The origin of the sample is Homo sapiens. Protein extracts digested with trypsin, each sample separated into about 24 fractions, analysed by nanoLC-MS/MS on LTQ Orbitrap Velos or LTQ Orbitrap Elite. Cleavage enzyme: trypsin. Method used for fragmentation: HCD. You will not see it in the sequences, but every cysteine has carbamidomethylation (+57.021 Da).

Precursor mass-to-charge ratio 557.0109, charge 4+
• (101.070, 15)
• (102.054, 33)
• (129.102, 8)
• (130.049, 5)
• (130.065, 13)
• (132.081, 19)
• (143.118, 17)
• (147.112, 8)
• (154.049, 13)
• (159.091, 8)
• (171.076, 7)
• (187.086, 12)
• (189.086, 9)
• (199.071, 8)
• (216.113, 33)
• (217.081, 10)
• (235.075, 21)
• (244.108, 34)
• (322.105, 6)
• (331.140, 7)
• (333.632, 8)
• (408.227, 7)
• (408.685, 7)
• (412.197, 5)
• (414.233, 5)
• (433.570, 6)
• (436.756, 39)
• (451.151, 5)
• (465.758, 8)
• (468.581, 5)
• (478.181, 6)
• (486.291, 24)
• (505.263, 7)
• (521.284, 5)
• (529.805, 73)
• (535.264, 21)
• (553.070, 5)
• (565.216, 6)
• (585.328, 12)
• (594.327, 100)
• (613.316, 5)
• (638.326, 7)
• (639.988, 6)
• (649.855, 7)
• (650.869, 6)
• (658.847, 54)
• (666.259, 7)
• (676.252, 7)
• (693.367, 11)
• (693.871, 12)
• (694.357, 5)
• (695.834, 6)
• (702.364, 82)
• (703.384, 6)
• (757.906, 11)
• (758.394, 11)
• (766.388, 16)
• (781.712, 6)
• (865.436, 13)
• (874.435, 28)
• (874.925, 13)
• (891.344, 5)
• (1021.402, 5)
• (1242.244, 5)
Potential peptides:
  GWSM(ox)SEQSEESVGGRVAERK (99%)
Modifications: oxidation on M4
Elemental formula: C90H145N29O35S
Calculated mass: 2224.0179 Da
Explained intensity: 68%
Organism: Homo sapiens
Observed mass: 2224.014 Da
Residues whose order the peaks leave open: G1-W2, S5-E6, G13-R19
Peak labels: 101.070 = imm Q, 102.054 = imm E, 129.102 = y1-H2O, 147.112 = y1, 159.091 = imm W, 189.086 = internal SE-CO, 199.071 = internal SE-H2O, 216.113 = a2, 217.081 = internal SE, 235.075 = internal SM(ox), 244.108 = b2, 322.105 = internal SM(ox)S, 331.140 = b3, 436.756 = y8^2, 451.151 = internal SM(ox)SE, 468.581 = y13^3, 478.181 = b4, 486.291 = y9^2, 529.805 = y10^2, 585.328 = y5-NH3, 594.327 = y11^2, 658.847 = y12^2, 693.367 = y13-H2O^2, 693.871 = y13-H2O^2 13C, 702.364 = y13^2, 766.388 = y14^2, 874.435 = y16^2